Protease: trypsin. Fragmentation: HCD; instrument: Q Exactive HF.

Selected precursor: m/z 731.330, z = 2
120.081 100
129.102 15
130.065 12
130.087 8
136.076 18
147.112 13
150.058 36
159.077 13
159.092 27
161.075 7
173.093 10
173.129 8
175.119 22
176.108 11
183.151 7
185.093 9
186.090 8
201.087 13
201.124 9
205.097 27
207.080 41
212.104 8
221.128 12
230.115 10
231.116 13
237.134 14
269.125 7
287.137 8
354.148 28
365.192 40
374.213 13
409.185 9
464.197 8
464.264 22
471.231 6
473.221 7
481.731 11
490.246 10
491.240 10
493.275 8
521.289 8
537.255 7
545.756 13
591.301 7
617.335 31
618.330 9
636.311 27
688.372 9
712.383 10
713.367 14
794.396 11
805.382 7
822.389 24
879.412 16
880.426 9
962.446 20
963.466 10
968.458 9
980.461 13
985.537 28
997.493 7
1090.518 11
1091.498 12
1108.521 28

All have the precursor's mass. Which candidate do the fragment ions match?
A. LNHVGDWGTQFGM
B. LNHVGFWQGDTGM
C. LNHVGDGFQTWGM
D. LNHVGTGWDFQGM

A fits best.

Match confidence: fairly confident
Assigned peaks:
120.081 F immonium
150.058 y1+
159.077 internal GT
159.092 W immonium
205.097 internal FG
207.080 y2+
212.104 internal TQ-H2O
230.115 internal TQ
237.134 internal HV
269.125 internal GTQ-H2O
287.137 internal GTQ
354.148 y3+
365.192 b3+
409.185 internal HVGD
464.197 y4-H2O+
464.264 b4+
481.731 b9-H2O++
521.289 b5+
545.756 b10-H2O++
636.311 b6+
794.396 a7+
822.389 b7+
879.412 b8+
962.446 b9-H2O+
980.461 b9+
1091.498 b10-NH3+
1108.521 b10+